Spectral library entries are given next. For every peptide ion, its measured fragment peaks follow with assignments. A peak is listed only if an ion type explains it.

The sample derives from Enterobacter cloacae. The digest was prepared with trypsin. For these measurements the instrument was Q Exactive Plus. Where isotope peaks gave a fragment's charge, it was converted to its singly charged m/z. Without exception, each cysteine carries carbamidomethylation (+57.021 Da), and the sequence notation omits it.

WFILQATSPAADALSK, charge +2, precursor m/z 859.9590
{1385.778, 0.074} = y_14
{1272.683, 1.000} = y_13
{1254.673, 0.065} = y_13-H2O
{1159.600, 0.222} = y_12
{1142.575, 0.234} = y_12-NH3
{1141.589, 0.043} = y_12-H2O
{1097.579, 0.038} = b_10-H2O
{1031.541, 0.451} = y_11
{1013.530, 0.056} = y_11-H2O
{960.504, 0.378} = y_10
{772.424, 0.343} = y_8
{604.333, 0.050} = y_6
{560.326, 0.054} = b_4
{533.295, 0.063} = y_5
{447.240, 0.310} = b_3
{418.268, 0.090} = y_4
{355.234, 0.044} = internal ILQ
{355.163, 0.053} = internal PAAD
{334.156, 0.708} = b_2
{306.161, 0.365} = a_2
{300.155, 0.158} = internal DAL
{261.161, 0.035} = internal FI
{242.151, 0.057} = internal LQ
{234.148, 0.037} = y_2
{159.092, 0.081} = imm. W
{147.113, 0.045} = y_1
{129.103, 0.080} = y_1-H2O
{120.081, 0.110} = imm. F
Match probability: 0.99

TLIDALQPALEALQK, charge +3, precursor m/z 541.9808
{869.511, 0.090} = y_8
{772.459, 0.015} = y_7
{701.421, 0.027} = y_6
{588.336, 0.016} = y_5
{514.288, 0.037} = b_5
{496.276, 0.026} = b_5-H2O
{459.295, 0.018} = y_4
{215.139, 0.030} = b_2
{187.144, 0.059} = a_2
{129.103, 0.030} = y_1-H2O
{101.071, 0.058} = imm. Q
{86.097, 1.000} = imm. L/I
{84.081, 0.028} = imm. K-NH3
{84.045, 0.056} = imm. E-H2O
Match probability: 0.99